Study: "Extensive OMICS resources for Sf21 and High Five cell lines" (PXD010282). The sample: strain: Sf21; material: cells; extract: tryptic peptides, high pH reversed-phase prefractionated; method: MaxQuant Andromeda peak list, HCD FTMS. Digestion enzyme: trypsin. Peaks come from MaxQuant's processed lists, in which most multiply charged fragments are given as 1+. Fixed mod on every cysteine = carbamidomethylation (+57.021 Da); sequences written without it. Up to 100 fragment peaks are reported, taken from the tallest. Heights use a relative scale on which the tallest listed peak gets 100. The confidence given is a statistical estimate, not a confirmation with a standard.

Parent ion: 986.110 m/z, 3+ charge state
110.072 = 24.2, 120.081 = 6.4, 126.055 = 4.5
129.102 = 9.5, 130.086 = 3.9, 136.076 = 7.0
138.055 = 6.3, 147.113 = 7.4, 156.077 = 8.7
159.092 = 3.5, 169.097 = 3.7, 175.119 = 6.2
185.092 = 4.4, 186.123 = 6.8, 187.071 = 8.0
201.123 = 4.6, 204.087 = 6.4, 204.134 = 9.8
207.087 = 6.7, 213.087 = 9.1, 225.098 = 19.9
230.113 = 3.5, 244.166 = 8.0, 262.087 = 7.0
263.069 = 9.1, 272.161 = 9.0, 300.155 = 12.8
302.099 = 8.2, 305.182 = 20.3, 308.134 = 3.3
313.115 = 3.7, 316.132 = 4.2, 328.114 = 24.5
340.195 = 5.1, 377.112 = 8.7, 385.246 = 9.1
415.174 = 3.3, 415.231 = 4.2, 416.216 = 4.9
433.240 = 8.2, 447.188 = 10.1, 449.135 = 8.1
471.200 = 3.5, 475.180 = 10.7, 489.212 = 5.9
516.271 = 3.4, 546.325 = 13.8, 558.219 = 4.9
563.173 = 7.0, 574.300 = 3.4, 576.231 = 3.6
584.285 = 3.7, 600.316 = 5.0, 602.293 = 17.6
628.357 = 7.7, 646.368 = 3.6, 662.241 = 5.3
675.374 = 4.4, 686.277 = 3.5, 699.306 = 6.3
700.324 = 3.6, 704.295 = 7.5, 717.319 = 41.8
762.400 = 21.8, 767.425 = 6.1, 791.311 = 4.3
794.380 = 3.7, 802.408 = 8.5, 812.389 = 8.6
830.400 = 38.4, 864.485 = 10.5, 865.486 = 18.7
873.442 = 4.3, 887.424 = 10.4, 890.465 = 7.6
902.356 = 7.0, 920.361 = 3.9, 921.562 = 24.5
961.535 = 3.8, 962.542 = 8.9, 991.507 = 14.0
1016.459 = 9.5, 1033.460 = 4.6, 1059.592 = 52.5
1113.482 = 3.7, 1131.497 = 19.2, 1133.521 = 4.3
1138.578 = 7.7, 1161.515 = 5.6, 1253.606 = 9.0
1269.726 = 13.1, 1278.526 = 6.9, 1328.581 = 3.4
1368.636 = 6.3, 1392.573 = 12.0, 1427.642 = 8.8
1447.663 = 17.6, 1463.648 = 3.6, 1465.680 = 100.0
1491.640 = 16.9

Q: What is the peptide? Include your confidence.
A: HSTYLDIGEDM[Oxidation]NVPDDFTQSELQTGK
Confidence: 99%

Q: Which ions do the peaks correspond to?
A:
  110.072 imm. H
  120.081 imm. F
  129.102 y1-H2O
  130.086 y1-NH3
  136.076 imm. Y
  147.113 y1
  185.092 internal PD-CO
  186.123 y2-H2O
  187.071 internal GE
  204.134 y2
  207.087 b2-H2O
  213.087 internal PD
  225.098 b2
  230.113 internal TQ
  262.087 internal M[Oxidation]N
  263.069 internal DM[Oxidation]
  300.155 internal IGE
  302.099 internal GED
  305.182 y3
  308.134 b3-H2O
  328.114 internal PDD
  377.112 internal DM[Oxidation]N
  415.231 y4-H2O
  416.216 y4-NH3
  433.240 y4
  449.135 internal GEDM[Oxidation]
  471.200 b4-H2O
  475.180 internal PDDF
  489.212 b4
  546.325 y5
  574.300 a5
  576.231 internal PDDFT
  584.285 b5-H2O
  602.293 b5
  675.374 y6
  699.306 b6-H2O
  717.319 b6
  762.400 y7
  802.408 a7
  812.389 b7-H2O
  830.400 b7
  887.424 b8
  890.465 y8
  991.507 y9
  1016.459 b9
  1113.482 b10-H2O
  1131.497 b10
  1138.578 y10
  1253.606 y11
  1278.526 b11
  1328.581 b12-CH4SO
  1368.636 y12
  1392.573 b12
  1427.642 b13-CH4SO
  1447.663 y13-H2O
  1463.648 a13
  1465.680 y13
  1491.640 b13

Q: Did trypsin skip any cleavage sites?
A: There are none.

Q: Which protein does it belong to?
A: Calcium-binding mitochondrial carrier protein SCaMC-2 isoform X1 (LOC118267604, A0A9R0D2D0, Spodoptera frugiperda), residues 165 to 190.